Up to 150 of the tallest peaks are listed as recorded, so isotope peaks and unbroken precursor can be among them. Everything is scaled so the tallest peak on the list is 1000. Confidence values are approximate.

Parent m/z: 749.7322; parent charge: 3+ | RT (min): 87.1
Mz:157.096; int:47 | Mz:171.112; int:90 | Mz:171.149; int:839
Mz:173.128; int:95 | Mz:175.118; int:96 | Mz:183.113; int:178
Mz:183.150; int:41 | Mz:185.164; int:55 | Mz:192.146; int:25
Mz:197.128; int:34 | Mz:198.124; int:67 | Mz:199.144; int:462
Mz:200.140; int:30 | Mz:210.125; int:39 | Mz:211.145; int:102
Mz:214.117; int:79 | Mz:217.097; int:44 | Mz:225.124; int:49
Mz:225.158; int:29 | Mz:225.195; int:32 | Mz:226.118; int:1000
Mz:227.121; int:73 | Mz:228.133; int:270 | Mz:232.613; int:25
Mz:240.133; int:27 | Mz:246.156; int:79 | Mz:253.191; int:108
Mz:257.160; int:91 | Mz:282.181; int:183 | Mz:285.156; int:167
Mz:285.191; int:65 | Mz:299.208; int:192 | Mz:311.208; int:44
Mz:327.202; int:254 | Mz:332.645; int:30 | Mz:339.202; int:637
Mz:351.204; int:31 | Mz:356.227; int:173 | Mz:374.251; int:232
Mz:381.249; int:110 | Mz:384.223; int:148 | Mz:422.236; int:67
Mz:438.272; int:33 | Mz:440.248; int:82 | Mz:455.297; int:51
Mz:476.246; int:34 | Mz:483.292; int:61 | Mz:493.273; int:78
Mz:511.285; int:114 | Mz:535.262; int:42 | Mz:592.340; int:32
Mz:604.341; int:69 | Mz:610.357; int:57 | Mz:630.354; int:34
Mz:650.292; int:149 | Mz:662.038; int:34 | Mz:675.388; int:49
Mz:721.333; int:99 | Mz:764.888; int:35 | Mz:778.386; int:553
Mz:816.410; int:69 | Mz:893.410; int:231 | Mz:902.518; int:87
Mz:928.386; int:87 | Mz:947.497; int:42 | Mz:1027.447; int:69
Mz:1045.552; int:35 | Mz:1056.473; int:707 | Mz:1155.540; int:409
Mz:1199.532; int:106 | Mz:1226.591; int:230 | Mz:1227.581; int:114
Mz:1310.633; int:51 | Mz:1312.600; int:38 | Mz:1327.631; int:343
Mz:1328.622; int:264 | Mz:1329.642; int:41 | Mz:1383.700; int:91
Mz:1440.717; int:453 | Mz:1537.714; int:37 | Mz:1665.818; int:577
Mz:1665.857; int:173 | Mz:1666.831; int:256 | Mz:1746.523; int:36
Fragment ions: 157.096 -> int. GV | 171.112 -> int. VA | 171.149 -> a2 | 197.128 -> int. VP | 198.124 -> int. PQ-CO | 199.144 -> b2 | 214.117 -> int. GVG | 226.118 -> int. PQ | 227.121 -> int. PQ iso1 | 228.133 -> int. VAG | 285.156 -> int. AGVG | 299.208 -> a4 | 327.202 -> b4 | 339.202 -> int. PQI | 374.251 -> y3 | 438.272 -> int. VPQI | 440.248 -> int. PQIT | 455.297 -> a6 | 483.292 -> b6 | 511.285 -> int. PQITA | 604.341 -> y5 | 610.357 -> int. PQITAV | 778.386 -> y7 | 893.410 -> y8 | 1056.473 -> y9 | 1155.540 -> y10 | 1226.591 -> y11 | 1327.631 -> y12 | 1440.717 -> y13 | 1665.818 -> y15 | 1666.831 -> y15 iso1
Match: VVAGVGVPQITAVYDCATEARK (99%)
Formula: C98H163N27O31S
Calculated mass: 2246.1729 Da
Explained intensity: 69%
Order not fixed by the main ion series: A3-G4, V5-G6, P8-Q9, C16-A17, T18-E19, A20-K22

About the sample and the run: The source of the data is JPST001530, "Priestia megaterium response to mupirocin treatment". The sample material stems from Priestia megaterium NBRC 15308 = ATCC 14581. The sample: strain: NBRC 15308 (ATCC 14581). Digestion: trypsin. Instrument: Q Exactive.